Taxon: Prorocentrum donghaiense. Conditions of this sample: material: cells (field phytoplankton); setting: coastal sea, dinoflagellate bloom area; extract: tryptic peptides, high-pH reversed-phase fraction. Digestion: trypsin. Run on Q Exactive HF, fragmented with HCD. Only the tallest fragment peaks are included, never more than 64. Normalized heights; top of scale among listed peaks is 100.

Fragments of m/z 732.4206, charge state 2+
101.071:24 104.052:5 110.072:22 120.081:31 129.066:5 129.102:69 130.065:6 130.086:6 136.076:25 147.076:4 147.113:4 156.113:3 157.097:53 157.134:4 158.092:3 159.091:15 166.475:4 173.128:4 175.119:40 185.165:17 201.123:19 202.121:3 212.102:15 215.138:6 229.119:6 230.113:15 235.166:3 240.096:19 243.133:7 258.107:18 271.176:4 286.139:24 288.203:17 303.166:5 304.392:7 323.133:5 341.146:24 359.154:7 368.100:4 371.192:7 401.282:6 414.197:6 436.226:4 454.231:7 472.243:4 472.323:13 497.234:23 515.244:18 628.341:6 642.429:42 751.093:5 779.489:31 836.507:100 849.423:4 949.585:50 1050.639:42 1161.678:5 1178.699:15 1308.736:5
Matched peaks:
175.119 → y1
288.203 → y2
401.282 → y3
472.323 → y4
642.429 → y6
779.489 → y7
836.507 → y8
949.585 → y9
1050.639 → y10
1178.699 → y11
157.097 → b1
286.139 → b2
414.197 → b3
515.244 → b4
158.092 → y1-NH3
271.176 → y2-NH3
1161.678 → y11-NH3
497.234 → b4-H2O
129.102 → a1
212.102 → QT-H2O internal
215.138 → TI internal
230.113 → QT internal
240.096 → EQ-H2O internal
258.107 → EQ internal
341.146 → EQT-H2O internal
359.154 → EQT internal
472.243 → EQTI internal
101.071 → imm. Q
110.072 → imm. H
Sequence: [+43.0058]-IEQTIGHGLAILR (prob. 0.45); alternatively [+43.0058]-IEQTLGHGLAILR (prob. 0.45)